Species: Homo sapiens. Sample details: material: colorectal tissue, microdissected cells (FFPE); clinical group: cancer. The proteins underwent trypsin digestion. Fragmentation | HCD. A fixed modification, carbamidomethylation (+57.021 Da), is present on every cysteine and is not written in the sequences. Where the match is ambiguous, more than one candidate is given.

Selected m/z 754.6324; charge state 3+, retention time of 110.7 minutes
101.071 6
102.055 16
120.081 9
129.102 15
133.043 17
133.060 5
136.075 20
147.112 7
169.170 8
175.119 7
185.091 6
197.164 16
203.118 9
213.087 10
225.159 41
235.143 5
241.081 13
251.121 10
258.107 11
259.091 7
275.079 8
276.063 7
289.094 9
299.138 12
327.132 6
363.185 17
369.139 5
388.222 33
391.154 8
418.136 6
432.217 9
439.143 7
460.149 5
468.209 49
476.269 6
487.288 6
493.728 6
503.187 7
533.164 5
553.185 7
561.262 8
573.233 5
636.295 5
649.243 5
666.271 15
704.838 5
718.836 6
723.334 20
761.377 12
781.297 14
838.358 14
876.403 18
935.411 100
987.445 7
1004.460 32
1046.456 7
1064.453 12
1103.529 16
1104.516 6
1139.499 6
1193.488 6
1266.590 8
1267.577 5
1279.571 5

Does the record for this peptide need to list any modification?
No, none.

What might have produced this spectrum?
FMCNLDCQEEPDSCISEK
Conf.: 99%

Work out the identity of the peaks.
imm. Q: 101.07
imm. E: 102.06
imm. F: 120.08
y1-H2O: 129.10
imm. C(cam): 133.04
y1: 147.11
a2: 251.12
y3: 363.19
int. CQE: 418.14
b3: 439.14
int. PDSC: 460.15
y8^2: 468.21
y4: 476.27
int. CNLD: 503.19
int. DCQE: 533.16
b4: 553.19
int. PDSCI: 573.23
y5: 636.30
b5-NH3: 649.24
b5: 666.27
y6: 723.33
b6: 781.30
y7: 838.36
y8: 935.41
y9: 1064.45
y10: 1193.49

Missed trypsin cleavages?
No missed cleavages.

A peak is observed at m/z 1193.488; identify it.
It is y10 at m/z 1193.488: the last 10 residues (EEPDSCISEK), charge 1+.

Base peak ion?
The ion observed at m/z 935.411 is y8. It represents the last 8 residues (PDSCISEK), charge 1+.

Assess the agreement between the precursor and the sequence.
A theoretical m/z of 754.6321 puts the error at +0.4 ppm.